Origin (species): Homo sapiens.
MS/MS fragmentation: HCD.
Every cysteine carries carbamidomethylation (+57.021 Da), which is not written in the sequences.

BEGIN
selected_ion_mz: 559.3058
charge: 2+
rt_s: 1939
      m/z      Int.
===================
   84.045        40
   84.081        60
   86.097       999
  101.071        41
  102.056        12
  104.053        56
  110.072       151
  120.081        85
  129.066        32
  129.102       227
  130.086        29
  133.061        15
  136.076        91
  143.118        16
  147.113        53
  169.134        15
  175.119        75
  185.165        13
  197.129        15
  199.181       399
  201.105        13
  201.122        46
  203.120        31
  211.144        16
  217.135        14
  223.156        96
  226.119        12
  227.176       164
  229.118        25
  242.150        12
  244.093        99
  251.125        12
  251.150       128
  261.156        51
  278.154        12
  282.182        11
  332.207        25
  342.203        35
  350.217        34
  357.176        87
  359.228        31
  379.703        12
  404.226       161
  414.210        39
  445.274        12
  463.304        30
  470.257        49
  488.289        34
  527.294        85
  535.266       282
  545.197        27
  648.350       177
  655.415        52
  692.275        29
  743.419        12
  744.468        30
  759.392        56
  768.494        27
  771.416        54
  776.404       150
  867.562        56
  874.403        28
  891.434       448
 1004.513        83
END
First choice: LLDQLMGTAR (prob. 0.99)
Calculated monoisotopic mass: 1116.5961 Da; Protein: Putative RNA-binding protein Luc7-like 1 (LUC7L, Q9NQ29); Residues: 10-19; Species: Homo sapiens; Neutral mass: 1116.597 Da
Peak labels: {"84.045": "imm(Q-NH3)", "86.097": "imm(L/I)", "101.071": "imm(Q)", "104.053": "imm(M)", "175.119": "y1", "199.181": "a2", "201.122": "int(LD-CO)", "227.176": "b2", "229.118": "int(LD)", "242.150": "int(QL)", "244.093": "int(DQ)", "342.203": "b3", "357.176": "int(LDQ)", "379.703": "y7-H2O++", "404.226": "y4", "470.257": "b4", "535.266": "y5", "648.350": "y6", "776.404": "y7", "874.403": "y8-NH3", "891.434": "y8", "1004.513": "y9"}